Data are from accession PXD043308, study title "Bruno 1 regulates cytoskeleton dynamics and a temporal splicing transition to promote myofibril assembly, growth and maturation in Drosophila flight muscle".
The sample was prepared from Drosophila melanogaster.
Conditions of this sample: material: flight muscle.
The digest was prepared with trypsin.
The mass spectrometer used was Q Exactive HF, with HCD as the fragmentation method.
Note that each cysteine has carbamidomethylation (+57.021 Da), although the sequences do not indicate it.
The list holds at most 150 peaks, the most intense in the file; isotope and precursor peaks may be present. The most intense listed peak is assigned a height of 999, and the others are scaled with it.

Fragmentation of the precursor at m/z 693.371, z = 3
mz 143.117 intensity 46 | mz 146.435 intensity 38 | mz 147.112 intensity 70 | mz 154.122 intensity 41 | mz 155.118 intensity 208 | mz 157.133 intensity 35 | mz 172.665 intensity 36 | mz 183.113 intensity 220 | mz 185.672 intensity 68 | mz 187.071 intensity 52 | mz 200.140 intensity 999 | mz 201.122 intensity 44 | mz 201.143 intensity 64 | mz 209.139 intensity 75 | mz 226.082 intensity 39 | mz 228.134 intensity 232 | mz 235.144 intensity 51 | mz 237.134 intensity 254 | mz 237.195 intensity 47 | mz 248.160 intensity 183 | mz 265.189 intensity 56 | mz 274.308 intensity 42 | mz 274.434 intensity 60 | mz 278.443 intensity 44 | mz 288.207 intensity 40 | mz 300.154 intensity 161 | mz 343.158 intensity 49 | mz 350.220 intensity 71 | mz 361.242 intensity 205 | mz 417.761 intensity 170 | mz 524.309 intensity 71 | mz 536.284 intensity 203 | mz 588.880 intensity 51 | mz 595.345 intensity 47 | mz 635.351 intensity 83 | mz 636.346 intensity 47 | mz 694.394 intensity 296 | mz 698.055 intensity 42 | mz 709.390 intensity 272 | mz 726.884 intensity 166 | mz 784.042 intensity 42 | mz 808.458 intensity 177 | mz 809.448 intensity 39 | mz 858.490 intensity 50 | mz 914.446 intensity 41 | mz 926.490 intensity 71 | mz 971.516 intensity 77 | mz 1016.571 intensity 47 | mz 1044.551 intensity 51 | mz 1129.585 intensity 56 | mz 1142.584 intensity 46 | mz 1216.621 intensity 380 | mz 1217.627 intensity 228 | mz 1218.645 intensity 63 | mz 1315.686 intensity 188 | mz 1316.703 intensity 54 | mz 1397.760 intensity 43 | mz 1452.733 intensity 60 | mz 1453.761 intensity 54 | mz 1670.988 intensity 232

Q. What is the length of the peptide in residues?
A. It contains 19 residues.

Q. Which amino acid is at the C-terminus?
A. Lysine, symbol K.

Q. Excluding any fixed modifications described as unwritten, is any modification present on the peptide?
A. No reportable modification.

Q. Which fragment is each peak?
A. y1 at 147.112, y2 at 248.160, y3 at 361.242, y4 at 524.309, y5 at 595.345, y6 at 709.390, y7 at 808.458, y8 at 971.516, y10 at 1129.585, y11 at 1216.621, y12 at 1315.686, y13 at 1452.733, y13++ at 726.884, b2 at 228.134, b3 at 343.158, a2 at 200.140, int. DA at 187.071, int. VH-CO at 209.139, int. VH at 237.134, int. LDA at 300.154, int. LVH at 350.220, a2 iso1 at 201.143, y11 iso1 at 1217.627

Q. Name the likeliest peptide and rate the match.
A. NLDALVHVSSAYVNAYLTK 0.99

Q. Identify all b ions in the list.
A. b2 and b3.